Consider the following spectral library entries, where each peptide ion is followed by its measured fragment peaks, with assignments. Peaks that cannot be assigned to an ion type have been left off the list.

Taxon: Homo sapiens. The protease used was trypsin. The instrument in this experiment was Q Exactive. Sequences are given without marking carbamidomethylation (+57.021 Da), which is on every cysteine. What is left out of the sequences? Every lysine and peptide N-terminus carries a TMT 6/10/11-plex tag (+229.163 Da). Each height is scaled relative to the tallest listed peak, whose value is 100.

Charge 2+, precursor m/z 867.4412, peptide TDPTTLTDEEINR
112.087 4 imm R-NH3
158.092 7 y1-NH3
175.119 26 y1
217.082 5 internal-TD
230.170 37 tag ion
259.091 5 internal-EE
272.134 14 y2-NH3
289.161 6 y2
303.222 13 a1
331.217 19 b1
374.118 6 internal-DEE
402.245 13 y3
428.233 6 b2-H2O
446.244 100 b2
475.166 5 internal-TDEE
531.287 14 y4
642.319 5 y5-H2O
644.344 8 b4
660.329 43 y5
727.381 9 b5-H2O
745.391 13 b5
858.476 5 b6
876.404 6 y7
989.489 6 y8
1074.548 10 b8
1090.537 5 y9
1203.588 4 b9
1270.622 9 y11-H2O
1271.608 6 y11-NH3
1288.635 63 y11
1332.637 5 b10
Estimated probability: 99%

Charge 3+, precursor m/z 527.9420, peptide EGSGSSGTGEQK
141.065 18 internal-GT-H2O
159.076 19 internal-GT
187.071 10 internal-GE
230.170 100 tag ion
244.157 12 y2-NH3++
331.217 14 a1
359.212 19 b1
376.275 91 y1
416.233 14 b2
475.269 9 a3
485.256 9 b3-H2O
487.306 38 y2-NH3
503.265 23 b3
504.333 56 y2
532.290 8 a4
560.286 56 b4
615.367 8 y3-H2O
619.323 31 a5
629.308 19 b5-H2O
633.375 15 y3
647.318 43 b5
690.395 22 y4
706.356 15 a6
716.339 8 b6-H2O
734.350 17 b6
791.370 22 b7
Estimated probability: 99%

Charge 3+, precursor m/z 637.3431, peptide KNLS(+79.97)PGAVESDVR
155.081 7 internal-PG
158.092 11 y1-NH3
175.119 35 y1
226.118 9 internal-PGA
230.170 50 tag ion
257.160 5 y2-NH3
274.187 100 y2
351.238 10 b2++
407.781 5 b3++
442.291 20 b4-H3PO4++
519.329 6 b6-H3PO4++
554.847 8 b7-H3PO4++
832.415 6 y8
929.465 13 y9
Estimated probability: 99%

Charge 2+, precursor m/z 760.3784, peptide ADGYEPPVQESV
118.086 7 y1
136.075 6 imm Y
167.117 3 internal-PP-CO
169.133 11 internal-PV-CO
195.112 4 internal-PP
197.128 6 internal-PV
205.118 7 y2
230.113 4 internal-QE-CO
230.170 10 tag ion
240.097 6 internal-QE-H2O
258.108 8 internal-QE
273.211 5 a1
294.180 7 internal-PPV
301.206 7 b1
325.186 9 internal-PVQ
416.233 24 b2
422.238 16 internal-PPVQ
444.208 6 y4-H2O
473.255 25 b3
551.282 4 internal-PPVQE
608.323 34 a4
636.317 44 b4
737.364 31 a5
747.349 6 b5-H2O
755.390 6 y7
765.359 100 b5
862.411 14 b6
1030.540 4 a8
1058.532 4 b8
Estimated probability: 99%